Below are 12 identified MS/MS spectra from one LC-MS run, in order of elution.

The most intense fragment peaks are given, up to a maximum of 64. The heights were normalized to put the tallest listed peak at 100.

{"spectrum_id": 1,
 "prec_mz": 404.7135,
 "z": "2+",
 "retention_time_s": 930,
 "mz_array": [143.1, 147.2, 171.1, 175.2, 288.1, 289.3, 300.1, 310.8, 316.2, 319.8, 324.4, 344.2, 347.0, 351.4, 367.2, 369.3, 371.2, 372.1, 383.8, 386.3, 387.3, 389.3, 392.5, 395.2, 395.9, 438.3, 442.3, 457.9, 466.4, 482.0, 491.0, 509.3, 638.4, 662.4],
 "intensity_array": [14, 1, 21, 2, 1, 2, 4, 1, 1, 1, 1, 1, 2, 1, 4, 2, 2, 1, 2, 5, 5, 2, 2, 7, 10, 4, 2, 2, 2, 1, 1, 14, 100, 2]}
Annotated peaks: y6 at 638.4 | b2 at 171.1 | y5 at 509.3 | a2 at 143.1 | precursor-H2O++ at 395.9 | y3 at 367.2 | y4 at 438.3 | b3 at 300.1 | b7 at 662.4 | b5 at 442.3 | b4 at 371.2 | y1 at 147.2
Rank 1: AVEAAGYK
Probability: 95%
Mods: none; Molecular formula: C36H57N9O12; Monoisotopic mass: 807.4127 Da; Order not fixed by the main ion series: A1-V2, G6-Y7

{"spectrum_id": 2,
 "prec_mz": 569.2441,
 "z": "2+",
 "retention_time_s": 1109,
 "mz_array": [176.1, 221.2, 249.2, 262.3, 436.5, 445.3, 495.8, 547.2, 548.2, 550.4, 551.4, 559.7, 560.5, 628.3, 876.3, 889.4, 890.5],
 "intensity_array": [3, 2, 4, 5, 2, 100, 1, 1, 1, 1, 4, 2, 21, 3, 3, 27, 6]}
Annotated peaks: y8++ at 445.3 | y8 at 889.4 | precursor-H2O++ at 560.5 | y8 iso1 at 890.5 | y2 at 262.3 | b2 at 249.2 | b8 at 876.3 | a2 at 221.2
Rank 1: FTPDENGDSR
Probability: 90%
Mods: none; Molecular formula: C46H68N14O20; Monoisotopic mass: 1136.4734 Da; Order not fixed by the main ion series: F1-T2, P3-D8, S9-R10

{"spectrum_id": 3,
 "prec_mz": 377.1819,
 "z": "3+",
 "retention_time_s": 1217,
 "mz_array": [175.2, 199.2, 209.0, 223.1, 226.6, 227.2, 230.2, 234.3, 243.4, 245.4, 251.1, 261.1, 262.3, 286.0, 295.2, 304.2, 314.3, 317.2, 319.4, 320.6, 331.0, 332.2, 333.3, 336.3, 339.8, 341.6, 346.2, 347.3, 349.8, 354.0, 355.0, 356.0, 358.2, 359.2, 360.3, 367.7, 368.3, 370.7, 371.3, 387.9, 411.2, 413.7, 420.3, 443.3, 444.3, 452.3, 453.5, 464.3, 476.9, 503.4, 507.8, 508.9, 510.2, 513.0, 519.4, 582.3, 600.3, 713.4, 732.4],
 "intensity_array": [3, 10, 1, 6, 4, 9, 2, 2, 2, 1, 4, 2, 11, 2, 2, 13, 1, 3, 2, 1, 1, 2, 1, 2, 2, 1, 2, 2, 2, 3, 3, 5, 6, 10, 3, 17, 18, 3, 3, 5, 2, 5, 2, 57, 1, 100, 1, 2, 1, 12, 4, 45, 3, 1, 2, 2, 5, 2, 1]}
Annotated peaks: y7++ at 452.3 | y7-H2O++ at 443.3 | y8++ at 508.9 | y2 at 304.2 | b4 at 503.4 | a2 at 199.2 | b2 at 227.2 | b7++ at 413.7 | y6++ at 387.9 | y1 at 175.2
Rank 1: IIEM(ox)HADER
Probability: 99%
Mods: oxidation on M4; Molecular formula: C46H76N14O17S; Monoisotopic mass: 1128.5234 Da; Order not fixed by the main ion series: H5-D7

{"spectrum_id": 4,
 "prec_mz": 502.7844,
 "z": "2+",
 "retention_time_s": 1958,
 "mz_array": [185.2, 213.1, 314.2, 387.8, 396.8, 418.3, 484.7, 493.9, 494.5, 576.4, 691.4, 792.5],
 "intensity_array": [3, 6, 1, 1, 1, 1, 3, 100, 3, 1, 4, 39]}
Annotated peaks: precursor-H2O++ at 493.9 | y8 at 792.5 | b2 at 213.1 | y7 at 691.4 | a2 at 185.2 | b3 at 314.2 | y6 at 576.4 | y4 at 418.3
Rank 1: VLTDASTLGK
Probability: 90%
Mods: none; Molecular formula: C43H77N11O16; Monoisotopic mass: 1003.5550 Da; Order not fixed by the main ion series: V1-L2, A5-S6, T7-K10

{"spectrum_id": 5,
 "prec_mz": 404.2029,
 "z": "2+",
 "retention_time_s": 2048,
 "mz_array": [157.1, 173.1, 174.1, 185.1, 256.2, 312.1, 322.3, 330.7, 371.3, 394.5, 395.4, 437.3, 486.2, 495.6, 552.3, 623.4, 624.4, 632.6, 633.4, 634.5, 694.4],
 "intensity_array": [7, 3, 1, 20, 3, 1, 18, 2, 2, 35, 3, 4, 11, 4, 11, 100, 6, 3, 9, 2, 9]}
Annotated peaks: y5 at 623.4 | b2 at 185.1 | y2 at 322.3 | b5 at 486.2 | y4 at 552.3 | y6 at 694.4 | b6 at 633.4 | y5 iso1 at 624.4 | y3 at 437.3 | b3 at 256.2 | b6 iso1 at 634.5 | b4 at 371.3
Rank 1: LAADDFR
Probability: 95%
Mods: none; Molecular formula: C35H54N10O12; Monoisotopic mass: 806.3923 Da; Order not fixed by the main ion series: none

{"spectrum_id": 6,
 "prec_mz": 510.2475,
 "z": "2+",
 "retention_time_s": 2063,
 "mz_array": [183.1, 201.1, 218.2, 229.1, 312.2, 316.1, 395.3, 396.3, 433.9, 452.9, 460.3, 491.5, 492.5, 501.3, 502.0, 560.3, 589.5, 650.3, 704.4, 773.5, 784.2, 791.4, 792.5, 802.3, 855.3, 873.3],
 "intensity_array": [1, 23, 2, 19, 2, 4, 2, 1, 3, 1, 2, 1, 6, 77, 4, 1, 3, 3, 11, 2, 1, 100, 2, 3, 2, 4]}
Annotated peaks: y7 at 791.4 | precursor-H2O++ at 501.3 | a2 or y2-NH3 at 201.1 | b2 at 229.1 | y6 at 704.4 | b8 at 873.3 | b3 at 316.1 | b7 at 802.3 | y5 at 589.5 | b8-H2O at 855.3 | y7 iso1 at 792.5 | y2 at 218.2 | b5 at 560.3
Rank 1: DLSDEEIAK
Probability: 99%
Mods: none; Molecular formula: C42H70N10O19; Monoisotopic mass: 1018.4819 Da; Order not fixed by the main ion series: D1-L2, E6-I7

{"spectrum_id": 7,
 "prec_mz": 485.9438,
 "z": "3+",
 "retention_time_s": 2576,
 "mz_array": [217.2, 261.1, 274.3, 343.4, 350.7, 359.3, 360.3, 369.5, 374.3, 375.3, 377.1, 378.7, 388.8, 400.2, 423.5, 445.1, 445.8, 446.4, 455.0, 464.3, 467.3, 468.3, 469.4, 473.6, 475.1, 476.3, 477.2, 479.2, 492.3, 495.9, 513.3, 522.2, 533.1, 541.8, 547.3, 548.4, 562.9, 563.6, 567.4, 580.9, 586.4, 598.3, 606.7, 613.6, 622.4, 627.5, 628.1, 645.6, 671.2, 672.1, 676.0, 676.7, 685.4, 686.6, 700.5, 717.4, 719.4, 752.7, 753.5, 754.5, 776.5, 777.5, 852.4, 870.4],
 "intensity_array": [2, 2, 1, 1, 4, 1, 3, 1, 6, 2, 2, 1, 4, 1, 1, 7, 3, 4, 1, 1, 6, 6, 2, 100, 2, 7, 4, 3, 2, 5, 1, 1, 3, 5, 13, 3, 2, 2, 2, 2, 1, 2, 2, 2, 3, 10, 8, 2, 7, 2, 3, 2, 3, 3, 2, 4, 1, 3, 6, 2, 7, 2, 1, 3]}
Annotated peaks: y4 at 473.6 | y3 at 374.3 | b7 at 685.4 | y12++ at 622.4 | b9 at 870.4 | y6 at 700.5 | y3 iso1 at 375.3
Rank 1: IVQTADGANIVLNK
Probability: 99%
Mods: none; Molecular formula: C63H110N18O21; Monoisotopic mass: 1454.8093 Da; Order not fixed by the main ion series: I1-V2, Q3-G7, L12-K14

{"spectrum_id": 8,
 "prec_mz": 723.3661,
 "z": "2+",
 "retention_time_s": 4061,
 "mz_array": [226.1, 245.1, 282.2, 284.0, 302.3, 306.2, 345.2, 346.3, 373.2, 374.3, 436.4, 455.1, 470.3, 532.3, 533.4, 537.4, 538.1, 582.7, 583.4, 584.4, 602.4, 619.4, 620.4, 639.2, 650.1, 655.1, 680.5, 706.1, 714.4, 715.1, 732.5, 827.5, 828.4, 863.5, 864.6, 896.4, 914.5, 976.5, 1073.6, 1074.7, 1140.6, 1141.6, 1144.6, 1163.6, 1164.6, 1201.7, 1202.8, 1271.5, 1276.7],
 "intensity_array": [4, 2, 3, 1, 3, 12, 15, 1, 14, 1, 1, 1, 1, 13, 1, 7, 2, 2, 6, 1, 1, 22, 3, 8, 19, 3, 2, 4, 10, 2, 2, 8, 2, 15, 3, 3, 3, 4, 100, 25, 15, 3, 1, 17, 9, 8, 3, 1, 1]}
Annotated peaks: y9 at 1073.6 | y9 iso1 at 1074.7 | y5 at 619.4 | y12++ at 650.1 | y7 at 863.5 | b11 at 1140.6 | a4 at 345.2 | b4 at 373.2 | y4 at 532.3 | y2 at 306.2 | y11 at 1201.7 | b8 at 827.5 | y9++ at 537.4 | b6 at 583.4 | y8 at 976.5 | b3 at 302.3 | b11 iso1 at 1141.6 | b9 at 914.5 | y11 iso1 at 1202.8 | y5 iso1 at 620.4 | y7 iso1 at 864.6 | b9-H2O at 896.4 | y6 at 732.5 | b8 iso1 at 828.4 | b5 at 470.3 | b6 iso1 at 584.4 | b4 iso1 at 374.3 | y4 iso1 at 533.4
Rank 1: FPGAPIMLSPEMR
Probability: 99%
Mods: none; Molecular formula: C65H104N16O17S2; Monoisotopic mass: 1444.7207 Da; Order not fixed by the main ion series: P10-E11, M12-R13

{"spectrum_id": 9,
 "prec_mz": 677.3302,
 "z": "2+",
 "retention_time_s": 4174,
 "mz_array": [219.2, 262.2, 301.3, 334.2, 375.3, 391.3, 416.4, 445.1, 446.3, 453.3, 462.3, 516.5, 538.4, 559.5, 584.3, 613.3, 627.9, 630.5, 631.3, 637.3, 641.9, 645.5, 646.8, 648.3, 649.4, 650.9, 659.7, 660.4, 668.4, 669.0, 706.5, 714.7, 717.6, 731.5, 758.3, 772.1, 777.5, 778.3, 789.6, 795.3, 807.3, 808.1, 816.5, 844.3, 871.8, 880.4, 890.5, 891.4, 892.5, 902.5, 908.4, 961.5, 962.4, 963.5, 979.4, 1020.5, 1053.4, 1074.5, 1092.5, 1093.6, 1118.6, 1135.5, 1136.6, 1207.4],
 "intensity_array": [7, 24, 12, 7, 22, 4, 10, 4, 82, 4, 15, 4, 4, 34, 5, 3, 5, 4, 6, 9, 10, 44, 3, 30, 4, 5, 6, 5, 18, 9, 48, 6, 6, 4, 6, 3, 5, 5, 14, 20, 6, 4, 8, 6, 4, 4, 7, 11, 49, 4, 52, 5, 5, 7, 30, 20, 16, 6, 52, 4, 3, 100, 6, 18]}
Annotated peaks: y9 at 1135.5 | y4 at 446.3 | b9 at 1092.5 | b7 at 908.4 | y7 at 892.5 | y6 at 706.5 | y5 at 559.5 | b8 at 979.4 | b5 at 648.3 | y2 at 262.2 | y3 at 375.3 | b6 at 795.3 | y8 at 1020.5 | b10 at 1207.4 | precursor-H2O++ at 668.4 | b4 at 462.3 | b7-NH3 at 891.4 | y10++ at 641.9 | b7-H2O at 890.5 | b3 at 334.2 | b2 at 219.2 | b5-NH3 at 631.3 | y9 iso1 at 1136.6 | b9-H2O at 1074.5 | b8-H2O at 961.5 | b5 iso1 at 649.4 | b4-NH3 at 445.1 | b9 iso1 at 1093.6 | y9-NH3 at 1118.6
Rank 1: AM(ox)DQWFIALDK
Probability: 99%
Mods: oxidation on M2; Molecular formula: C62H92N14O18S; Monoisotopic mass: 1352.6435 Da; Order not fixed by the main ion series: none

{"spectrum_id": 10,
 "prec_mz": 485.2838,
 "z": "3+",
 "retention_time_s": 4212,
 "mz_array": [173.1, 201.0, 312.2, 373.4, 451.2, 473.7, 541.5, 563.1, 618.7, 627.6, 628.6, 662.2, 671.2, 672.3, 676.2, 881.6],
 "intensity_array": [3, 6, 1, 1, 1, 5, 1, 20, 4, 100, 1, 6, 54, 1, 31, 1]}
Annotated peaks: y11++ at 627.6 | y12++ at 671.2 | y10++ at 563.1 | b2 at 201.0 | a2 at 173.1
Rank 1: LSEGRPNVIDLIK
Probability: 90%
Mods: none; Molecular formula: C64H112N18O20; Monoisotopic mass: 1452.8300 Da; Order not fixed by the main ion series: G4-K13

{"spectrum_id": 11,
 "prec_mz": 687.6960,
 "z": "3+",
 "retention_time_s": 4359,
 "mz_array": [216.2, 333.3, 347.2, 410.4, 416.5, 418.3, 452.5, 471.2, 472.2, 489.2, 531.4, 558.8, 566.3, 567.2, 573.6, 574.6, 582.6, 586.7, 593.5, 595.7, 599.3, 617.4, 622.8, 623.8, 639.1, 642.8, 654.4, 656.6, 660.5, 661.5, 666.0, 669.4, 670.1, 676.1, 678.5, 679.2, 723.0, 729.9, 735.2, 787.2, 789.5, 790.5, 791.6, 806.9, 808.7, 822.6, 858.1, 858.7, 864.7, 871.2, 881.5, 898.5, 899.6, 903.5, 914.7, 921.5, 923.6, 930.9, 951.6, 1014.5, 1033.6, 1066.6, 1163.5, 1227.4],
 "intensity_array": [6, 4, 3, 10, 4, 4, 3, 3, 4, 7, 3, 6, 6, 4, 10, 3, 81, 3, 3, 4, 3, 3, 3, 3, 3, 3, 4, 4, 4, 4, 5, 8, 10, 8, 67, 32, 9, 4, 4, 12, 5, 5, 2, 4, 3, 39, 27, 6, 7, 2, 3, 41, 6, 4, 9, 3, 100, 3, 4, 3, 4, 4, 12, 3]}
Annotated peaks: y18++ at 923.6 | y11++ at 582.6 | b9 at 898.5 | y16++ at 822.6 | y17++ at 858.1 | y11 at 1163.5 | y15++ at 787.2 | y11-H2O++ or y11-NH3++ at 573.6 | y14++ at 723.0 | y18-H2O++ at 914.7 | b5 at 489.2 | b2 at 216.2 | b9 iso1 at 899.6 | y7-NH3 at 790.5 | y7-H2O at 789.5 | b5-NH3 at 472.2 | y9 at 951.6 | y10 at 1066.6 | b4 at 418.3 | y3 at 333.3 | b3 at 347.2 | y5 at 593.5 | b9-NH3 at 881.5 | y12++ at 639.1 | b6 at 617.4 | y7-NH3 iso1 at 791.6
Rank 1: SQMAAKPALPDSGDVFISVK
Probability: 99%
Mods: none; Molecular formula: C91H149N23O29S; Monoisotopic mass: 2060.0612 Da; Order not fixed by the main ion series: S1-Q2, P7-A8, S12-V15, F16-I17, S18-K20

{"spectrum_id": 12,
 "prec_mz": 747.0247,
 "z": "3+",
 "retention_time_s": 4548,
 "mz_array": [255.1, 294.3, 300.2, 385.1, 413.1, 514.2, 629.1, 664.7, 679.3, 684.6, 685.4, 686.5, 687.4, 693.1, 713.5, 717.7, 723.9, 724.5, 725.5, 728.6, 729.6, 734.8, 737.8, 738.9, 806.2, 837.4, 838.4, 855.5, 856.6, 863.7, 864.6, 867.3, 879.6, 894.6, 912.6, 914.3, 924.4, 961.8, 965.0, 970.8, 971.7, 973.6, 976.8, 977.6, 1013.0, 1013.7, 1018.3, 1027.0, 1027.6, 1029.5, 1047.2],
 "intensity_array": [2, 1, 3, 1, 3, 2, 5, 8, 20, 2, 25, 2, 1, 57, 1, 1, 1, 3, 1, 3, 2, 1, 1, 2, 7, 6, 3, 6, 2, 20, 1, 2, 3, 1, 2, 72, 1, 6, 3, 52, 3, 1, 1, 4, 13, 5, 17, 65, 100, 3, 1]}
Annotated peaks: y16++ at 914.3 | y18++ at 1027.0 | y12++ at 693.1 | y17++ at 970.8 | y18+++ at 685.4 | y15++ at 863.7 | y18-H2O+++ or y18-NH3+++ at 679.3 | y18-H2O++ or y18-NH3++ at 1018.3 | b8-H2O at 837.4 | b8 at 855.5 | b3 at 300.2 | b7-H2O at 724.5 | b8-H2O iso1 at 838.4 | b4 at 413.1 | b8 iso1 at 856.6 | b7-H2O iso1 at 725.5
Rank 1: SVILTDILGAEDHFGDM(ox)DFK
Probability: 98%
Mods: oxidation on M17; Molecular formula: C99H151N23O34S; Monoisotopic mass: 2238.0515 Da; Order not fixed by the main ion series: S1-V2, D6-L8, G9-K20

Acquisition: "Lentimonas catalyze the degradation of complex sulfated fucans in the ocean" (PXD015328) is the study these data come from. The study examines how the marine verrucomicrobium Lentimonas sp. CC4 degrades complex sulfated fucans from brown algae using a large plasmid carrying many glycoside hydrolases and sulfatases. Proteomes were compared across cultures grown in minimal medium on different carbon sources (iota-carrageenan, galactose, fucose, and sulfated fucans from two algae), in triplicate. Sample details: organism: Lentimonas sp; material: cells; extract: soluble proteins, in-gel tryptic digest. Proteolysis: trypsin. For these measurements the instrument was LTQ Orbitrap and fragmentation was done by CID. Fragment tolerance: 0.5 m/z.